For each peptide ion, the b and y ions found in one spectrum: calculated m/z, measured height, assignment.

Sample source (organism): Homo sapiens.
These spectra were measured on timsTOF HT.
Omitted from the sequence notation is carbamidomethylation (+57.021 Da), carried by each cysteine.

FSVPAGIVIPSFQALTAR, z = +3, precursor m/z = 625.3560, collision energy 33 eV
990.537;100 [y9] / 334.176;59 [b3] / 770.946;56 [y15^2] / 659.383;45 [y6] /
559.287;40 [b6] / 552.314;39 [y10^2] / 806.452;39 [y7] / 672.372;32 [b7] /
495.772;30 [y9^2] / 531.325;29 [y5] / 347.204;28 [y3] / 235.108;27 [b2] /
460.288;27 [y4] / 893.484;26 [y8] / 884.524;25 [b9] / 431.229;23 [b4] /
771.440;23 [b8] / 1414.773;21 [b14] / 1103.621;18 [y10] / 1202.689;18 [y11]

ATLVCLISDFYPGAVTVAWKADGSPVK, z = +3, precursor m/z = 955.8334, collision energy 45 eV
946.999;100 [y18^2] / 1258.679;83 [y12] / 343.234;82 [y3] / 1048.028;76 [y20^2] /
1241.128;73 [y23^2] / 286.176;71 [b3] / 1104.570;69 [y21^2] / 1058.563;64 [y10] /
545.275;62 [b5] / 1283.634;56 [b11] / 1161.112;44 [y22^2]

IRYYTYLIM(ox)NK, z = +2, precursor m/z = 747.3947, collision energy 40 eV
408.191;100 [y3] / 973.514;99 [b7] / 1086.598;71 [b8] / 697.367;49 [b5] /
596.319;45 [b4] / 797.423;43 [y6] / 270.192;42 [b2] / 521.275;41 [y4] /
860.430;38 [b6] / 261.156;37 [y2] / 1061.534;35 [y8] / 1224.597;27 [y9] /
634.359;23 [y5] / 1347.677;22 [b10] / 898.470;21 [y7] / 1233.634;21 [b9] /
433.256;20 [b3]

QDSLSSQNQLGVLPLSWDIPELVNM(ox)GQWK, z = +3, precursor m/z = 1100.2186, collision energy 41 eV
988.433;100 [b9] / 665.845;81 [y11^2] / 1158.539;71 [b11] / 1021.524;70 [y17^2] /
964.982;62 [y16^2] / 779.350;58 [y6] / 609.303;57 [y10^2] / 531.241;51 [b5] /
1217.598;51 [y10] / 1257.607;49 [b12] / 518.272;48 [y4] / 1370.691;43 [b13] /
878.419;41 [y7] / 1101.517;40 [b10] / 1120.546;39 [y9] / 1099.569;32 [y19^2] /
333.192;30 [y2]

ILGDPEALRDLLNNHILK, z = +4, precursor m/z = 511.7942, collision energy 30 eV
710.425;100 [y12^2] / 674.907;68 [y11^2] / 624.383;58 [y5] / 909.497;56 [y16^2] /
774.946;44 [y13^2] / 823.473;42 [y14^2] / 510.340;33 [y4]

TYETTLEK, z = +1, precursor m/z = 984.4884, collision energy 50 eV
389.239;100 [y3] / 394.161;63 [b3] / 720.377;52 [y6] / 591.335;39 [y5] /
276.155;33 [y2] / 596.256;31 [b5] / 265.118;27 [b2] / 709.340;21 [b6] /
490.287;15 [y4] / 838.383;10 [b7] / 495.209;10 [b4] / 883.441;8 [y7]

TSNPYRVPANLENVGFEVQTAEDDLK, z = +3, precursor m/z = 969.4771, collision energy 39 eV
778.397;100 [b14^2] / 619.293;75 [y5] / 782.878;60 [y14^2] / 1555.786;53 [b14] /
690.330;52 [y6] / 806.908;48 [b15^2] / 260.197;45 [y2] / 728.863;45 [b13^2] /
550.778;43 [b10^2] / 607.320;40 [b11^2] / 791.378;37 [y7] / 671.841;37 [b12^2] /
944.963;36 [b17^2] / 303.130;35 [b3] / 986.505;34 [b9] / 719.347;34 [b6] /
880.442;32 [b16^2] / 1564.749;30 [y14] / 725.857;29 [y13^2] / 1058.526;28 [b19^2] /
1266.604;26 [b23^2] / 676.322;24 [y12^2] / 818.416;24 [b7] / 1018.505;22 [y9] /
1351.638;22 [y12] / 919.437;21 [y8] / 1612.808;21 [b15] / 1100.548;20 [b10] /
994.497;20 [b18^2] / 1147.548;18 [y10] / 1693.792;17 [y15]